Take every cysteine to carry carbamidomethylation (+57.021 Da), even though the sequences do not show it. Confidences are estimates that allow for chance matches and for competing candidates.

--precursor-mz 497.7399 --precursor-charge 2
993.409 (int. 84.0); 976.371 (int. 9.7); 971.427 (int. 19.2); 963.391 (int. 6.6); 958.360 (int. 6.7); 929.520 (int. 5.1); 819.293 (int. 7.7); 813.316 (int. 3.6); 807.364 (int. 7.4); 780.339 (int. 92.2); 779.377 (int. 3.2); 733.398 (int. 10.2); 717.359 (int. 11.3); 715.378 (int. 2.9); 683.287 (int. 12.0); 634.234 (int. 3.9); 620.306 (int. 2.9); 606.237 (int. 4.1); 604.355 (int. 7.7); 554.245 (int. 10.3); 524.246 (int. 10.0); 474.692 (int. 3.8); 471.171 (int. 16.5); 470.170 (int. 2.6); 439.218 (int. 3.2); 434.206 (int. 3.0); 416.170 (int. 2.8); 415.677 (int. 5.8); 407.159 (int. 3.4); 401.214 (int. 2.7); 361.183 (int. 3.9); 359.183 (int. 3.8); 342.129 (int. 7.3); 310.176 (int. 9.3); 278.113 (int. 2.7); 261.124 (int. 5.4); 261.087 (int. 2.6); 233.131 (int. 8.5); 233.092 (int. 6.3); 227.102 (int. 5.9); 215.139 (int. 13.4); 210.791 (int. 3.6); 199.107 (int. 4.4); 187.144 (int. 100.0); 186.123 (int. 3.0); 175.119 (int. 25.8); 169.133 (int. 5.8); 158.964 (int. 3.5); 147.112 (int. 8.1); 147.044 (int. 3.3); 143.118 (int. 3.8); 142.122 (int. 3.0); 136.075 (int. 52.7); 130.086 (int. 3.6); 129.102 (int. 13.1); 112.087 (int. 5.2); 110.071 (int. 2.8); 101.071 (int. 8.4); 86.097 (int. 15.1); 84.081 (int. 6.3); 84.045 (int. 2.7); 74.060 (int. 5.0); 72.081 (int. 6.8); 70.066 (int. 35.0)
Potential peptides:
1. TIPEDEYK (0.99)
Formula: C44H67N9O17 | Error: -0.2 ppm | Share of listed intensity explained: 56% | Backbone bonds with an ion: 6 of 7 | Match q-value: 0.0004 | From protein: ABC uptake transporter, substrate-binding protein (NVIE_024150, A0A060HND3) | Residues: 299-306 | Precursor neutral mass: 993.465 Da
Assigned peaks: 147.112: y1; 310.176: y2; 439.218: y3; 554.245: y4; 683.287: y5; 780.339: y6; 215.139: b2; 129.102: y1-H2O; 130.086: y1-NH3; 74.060: a1; 187.144: a2; 199.107: PE-CO internal; 227.102: PE internal; 342.129: PED internal; 471.171: PEDE internal; 634.234: PEDEY internal; 70.066: immonium P; 84.045: immonium E-H2O; 84.081: immonium K-NH3; 86.097: immonium L/I; 136.075: immonium Y

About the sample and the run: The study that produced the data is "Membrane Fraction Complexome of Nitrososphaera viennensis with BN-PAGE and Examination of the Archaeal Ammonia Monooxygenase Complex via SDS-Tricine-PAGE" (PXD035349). The origin of the sample is Nitrososphaera viennensis EN76. Sample details: strain: EN76; material: membrane fraction; medium: freshwater medium with ammonium chloride and pyruvate; setting: continuous bioreactor culture; extract: n-dodecyl-beta-D-maltoside solubilised membrane proteins, gel bands. For digestion, trypsin was used. Spectra were acquired on Q Exactive HF. Where isotope peaks gave a fragment's charge, it was converted to its singly charged m/z.